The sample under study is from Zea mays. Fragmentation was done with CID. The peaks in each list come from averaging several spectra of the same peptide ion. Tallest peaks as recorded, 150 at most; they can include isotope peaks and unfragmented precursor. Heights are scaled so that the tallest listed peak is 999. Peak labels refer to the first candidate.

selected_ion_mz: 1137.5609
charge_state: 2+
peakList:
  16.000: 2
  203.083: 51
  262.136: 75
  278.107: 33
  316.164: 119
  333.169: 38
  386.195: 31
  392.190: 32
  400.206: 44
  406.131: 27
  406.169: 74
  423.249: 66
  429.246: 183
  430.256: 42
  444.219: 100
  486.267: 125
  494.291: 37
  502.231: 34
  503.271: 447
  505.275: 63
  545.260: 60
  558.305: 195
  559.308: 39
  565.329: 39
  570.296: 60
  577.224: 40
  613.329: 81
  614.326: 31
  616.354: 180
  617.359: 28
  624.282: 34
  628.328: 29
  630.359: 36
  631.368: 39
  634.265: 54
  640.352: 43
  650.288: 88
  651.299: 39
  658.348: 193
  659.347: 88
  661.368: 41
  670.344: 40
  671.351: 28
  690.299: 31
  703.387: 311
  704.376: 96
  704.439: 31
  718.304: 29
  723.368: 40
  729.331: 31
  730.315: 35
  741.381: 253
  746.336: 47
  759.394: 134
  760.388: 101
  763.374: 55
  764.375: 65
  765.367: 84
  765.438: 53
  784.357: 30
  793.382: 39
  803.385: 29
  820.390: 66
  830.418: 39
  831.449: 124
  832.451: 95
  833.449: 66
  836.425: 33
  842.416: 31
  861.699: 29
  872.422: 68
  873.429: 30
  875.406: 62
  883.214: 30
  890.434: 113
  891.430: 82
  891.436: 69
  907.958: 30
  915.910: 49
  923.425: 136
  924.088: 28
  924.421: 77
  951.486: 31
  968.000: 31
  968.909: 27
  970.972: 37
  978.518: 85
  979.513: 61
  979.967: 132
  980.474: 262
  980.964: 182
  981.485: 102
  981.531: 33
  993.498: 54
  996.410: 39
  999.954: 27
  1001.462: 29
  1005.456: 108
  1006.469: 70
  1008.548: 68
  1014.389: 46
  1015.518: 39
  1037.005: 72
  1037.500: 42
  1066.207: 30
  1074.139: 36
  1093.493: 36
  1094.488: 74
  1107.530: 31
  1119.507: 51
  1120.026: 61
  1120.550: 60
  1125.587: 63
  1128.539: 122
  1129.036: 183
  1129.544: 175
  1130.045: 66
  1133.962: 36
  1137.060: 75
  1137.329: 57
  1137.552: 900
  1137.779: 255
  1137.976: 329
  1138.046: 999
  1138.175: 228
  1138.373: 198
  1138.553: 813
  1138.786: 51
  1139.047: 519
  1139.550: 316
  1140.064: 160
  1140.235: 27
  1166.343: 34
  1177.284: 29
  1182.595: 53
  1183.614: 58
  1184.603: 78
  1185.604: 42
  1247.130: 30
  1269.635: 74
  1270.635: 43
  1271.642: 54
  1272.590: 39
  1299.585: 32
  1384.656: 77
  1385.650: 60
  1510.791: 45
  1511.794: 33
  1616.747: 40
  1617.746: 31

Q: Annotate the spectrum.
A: y2 +DK (262.136), y3 +A (333.169), y5 +GI (503.271), y6 +L (616.354), y7 +S (703.387), y8 +Q (831.449), y9 +F (978.518), y10 +F (1125.587), y11 +G (1182.595), y12 +S (1269.635), y13 +D (1384.656), y15 +TM (1616.747), y18++ +GAT (923.425), y19++ +I (979.967), b2 +MA (203.083), b3 +I (316.164), b4 +I (429.246), b5 +G (486.267), b7 +AT (658.348), b8 +T (759.394), b9 +M (890.434), b10 +D (1005.456), y19-H2O++ (970.972), b8-H2O (741.381), b9-H2O (872.422), a7 (630.359), parent-H2O++ (1128.539), parent++ (1137.552), int QSLG (386.195), b4 iso1 (430.256), y6 iso1 (617.359), b7 iso1 (659.347), b8 iso1 (760.388), y8 iso1 (832.451), y8 iso2 (833.449), b9-H2O iso1 (873.429), b9 iso1 (891.430), b9 iso1 (891.436), y9 iso1 (979.513), y19++ iso1 (980.474), y19++ iso2 (980.964), b10 iso1 (1006.469), parent-H2O++ iso1 (1129.036), parent-H2O++ iso2 (1129.544), parent-H2O++ iso3 (1130.045), parent++ iso1 (1138.046), parent++ iso2 (1138.553), parent++ iso3 (1139.047), y11 iso1 (1183.614), y11 iso2 (1184.603), y11 iso3 (1185.604), y12 iso1 (1270.635), y12 iso2 (1271.642), y13 iso1 (1385.650), y15 iso1 (1617.746)

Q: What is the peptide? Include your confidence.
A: MAIIGATTMDSGFFQSLGIADK - 99%

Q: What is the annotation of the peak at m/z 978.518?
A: It is y9 at m/z 978.518: the last 9 residues (FQSLGIADK), charge 1+.

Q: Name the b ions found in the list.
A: b2, b3, b4, b5, b7, b8, b9 and b10.

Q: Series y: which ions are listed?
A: y2, y3, y5, y6, y7, y8, y9, y10, y11, y12, y13, y15, y18 and y19.